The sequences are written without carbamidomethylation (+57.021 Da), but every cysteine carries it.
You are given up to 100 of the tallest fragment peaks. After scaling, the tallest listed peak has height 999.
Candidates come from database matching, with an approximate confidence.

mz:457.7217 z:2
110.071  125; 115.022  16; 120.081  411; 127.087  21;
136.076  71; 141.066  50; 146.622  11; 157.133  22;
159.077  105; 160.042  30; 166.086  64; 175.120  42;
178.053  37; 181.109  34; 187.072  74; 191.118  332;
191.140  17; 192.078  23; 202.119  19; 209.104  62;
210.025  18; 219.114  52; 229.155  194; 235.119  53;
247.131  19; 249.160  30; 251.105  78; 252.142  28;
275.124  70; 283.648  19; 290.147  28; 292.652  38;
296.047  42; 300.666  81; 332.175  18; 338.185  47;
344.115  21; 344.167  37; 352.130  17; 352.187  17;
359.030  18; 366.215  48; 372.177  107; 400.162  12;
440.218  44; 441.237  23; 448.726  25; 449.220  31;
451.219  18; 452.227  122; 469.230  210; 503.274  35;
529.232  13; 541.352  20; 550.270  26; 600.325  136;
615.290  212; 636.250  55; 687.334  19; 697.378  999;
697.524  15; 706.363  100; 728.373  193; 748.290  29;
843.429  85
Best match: GELYNYR
Probability: 0.98
Modifications: none
Chemical formula: C41H59N11O13
Theoretical neutral mass: 913.4294 Da
Mass error: -0.6 ppm
Precursor neutral mass: 913.429 Da
Termini: one end was not made by the enzyme
Order not fixed by the main ion series: G1-E2
Peak assignments: y1 175.120, y2 338.185, y3 452.227, y4 615.290, y5 728.373, b2 187.072, a2 159.077, immonium Y 136.076

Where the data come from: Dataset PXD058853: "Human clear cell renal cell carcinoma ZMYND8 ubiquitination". Material from Homo sapiens was analysed. Sample details: strain: HEK293T; material: cell lysate immunoprecipitate; genotype: overexpression of tagged ZMYND8, ubiquitin and SPOP. The protein sample was treated with trypsin for digestion. Measured on LTQ Orbitrap Elite. Fragment m/z values are singly charged equivalents where a charge could be assigned, and as recorded otherwise.